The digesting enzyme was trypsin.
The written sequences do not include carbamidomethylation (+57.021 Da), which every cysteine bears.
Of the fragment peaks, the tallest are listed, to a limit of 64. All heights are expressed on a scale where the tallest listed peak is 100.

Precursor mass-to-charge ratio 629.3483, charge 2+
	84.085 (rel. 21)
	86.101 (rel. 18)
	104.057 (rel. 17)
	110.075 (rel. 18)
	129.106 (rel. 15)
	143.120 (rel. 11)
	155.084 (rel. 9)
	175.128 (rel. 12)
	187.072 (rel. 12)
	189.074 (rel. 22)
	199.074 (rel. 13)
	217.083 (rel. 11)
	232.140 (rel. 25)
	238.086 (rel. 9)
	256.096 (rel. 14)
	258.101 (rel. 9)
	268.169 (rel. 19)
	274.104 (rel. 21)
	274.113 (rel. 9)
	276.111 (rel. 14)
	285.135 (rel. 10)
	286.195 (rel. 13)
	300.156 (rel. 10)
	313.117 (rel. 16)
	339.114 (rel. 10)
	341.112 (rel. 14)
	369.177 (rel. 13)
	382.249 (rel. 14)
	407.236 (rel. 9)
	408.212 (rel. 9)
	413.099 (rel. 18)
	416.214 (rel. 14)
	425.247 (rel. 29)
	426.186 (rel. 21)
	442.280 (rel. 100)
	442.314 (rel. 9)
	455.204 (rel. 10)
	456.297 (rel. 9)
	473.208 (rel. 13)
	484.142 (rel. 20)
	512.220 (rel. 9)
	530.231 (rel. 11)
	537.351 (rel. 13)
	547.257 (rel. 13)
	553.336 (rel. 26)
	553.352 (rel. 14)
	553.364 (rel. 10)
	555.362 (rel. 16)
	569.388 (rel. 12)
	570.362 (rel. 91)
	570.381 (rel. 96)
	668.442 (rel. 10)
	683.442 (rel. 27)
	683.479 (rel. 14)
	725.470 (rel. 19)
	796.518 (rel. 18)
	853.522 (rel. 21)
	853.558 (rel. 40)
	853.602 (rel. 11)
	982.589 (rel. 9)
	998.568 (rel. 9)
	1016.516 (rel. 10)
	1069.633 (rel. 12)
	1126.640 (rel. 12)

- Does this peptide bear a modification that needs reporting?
  No, there is none to report.

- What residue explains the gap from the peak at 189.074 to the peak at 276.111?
  The peaks are 87.037 apart, matching serine (S) with residue mass 87.032.

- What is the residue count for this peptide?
  12 residues.

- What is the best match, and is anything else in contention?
  MGSEGLIPGLRK (confidence 90%); alternatively KMGSEGLIPGLR (confidence 10%)

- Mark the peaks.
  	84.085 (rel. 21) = ?
	86.101 (rel. 18) = ?
	104.057 (rel. 17) = a1
	110.075 (rel. 18) = ?
	129.106 (rel. 15) = ?
	143.120 (rel. 11) = ?
	155.084 (rel. 9) = ?
	175.128 (rel. 12) = ?
	187.072 (rel. 12) = ?
	189.074 (rel. 22) = b2
	199.074 (rel. 13) = ?
	217.083 (rel. 11) = ?
	232.140 (rel. 25) = ?
	238.086 (rel. 9) = ?
	256.096 (rel. 14) = internal-GSE-H2O
	258.101 (rel. 9) = ?
	268.169 (rel. 19) = internal-IPG
	274.104 (rel. 21) = internal-GSE
	274.113 (rel. 9) = ?
	276.111 (rel. 14) = b3
	285.135 (rel. 10) = ?
	286.195 (rel. 13) = y2-NH3
	300.156 (rel. 10) = internal-EGL
	313.117 (rel. 16) = ?
	339.114 (rel. 10) = ?
	341.112 (rel. 14) = ?
	369.177 (rel. 13) = ?
	382.249 (rel. 14) = ?
	407.236 (rel. 9) = ?
	408.212 (rel. 9) = ?
	413.099 (rel. 18) = ?
	416.214 (rel. 14) = ?
	425.247 (rel. 29) = ?
	426.186 (rel. 21) = ?
	442.280 (rel. 100) = ?
	442.314 (rel. 9) = ?
	455.204 (rel. 10) = ?
	456.297 (rel. 9) = y4-NH3
	473.208 (rel. 13) = ?
	484.142 (rel. 20) = ?
	512.220 (rel. 9) = ?
	530.231 (rel. 11) = ?
	537.351 (rel. 13) = ?
	547.257 (rel. 13) = ?
	553.336 (rel. 26) = ?
	553.352 (rel. 14) = y5-NH3
	553.364 (rel. 10) = ?
	555.362 (rel. 16) = ?
	569.388 (rel. 12) = ?
	570.362 (rel. 91) = ?
	570.381 (rel. 96) = y5
	668.442 (rel. 10) = ?
	683.442 (rel. 27) = y6
	683.479 (rel. 14) = ?
	725.470 (rel. 19) = ?
	796.518 (rel. 18) = y7
	853.522 (rel. 21) = ?
	853.558 (rel. 40) = y8
	853.602 (rel. 11) = ?
	982.589 (rel. 9) = y9
	998.568 (rel. 9) = ?
	1016.516 (rel. 10) = ?
	1069.633 (rel. 12) = y10
	1126.640 (rel. 12) = y11

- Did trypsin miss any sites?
  The enzyme failed to cut after R11, giving a count of 1.

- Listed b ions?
  b2 and b3.

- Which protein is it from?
  Small ribosomal subunit protein uS14 (rpsZ, P56021, Helicobacter pylori), residues 47 to 58.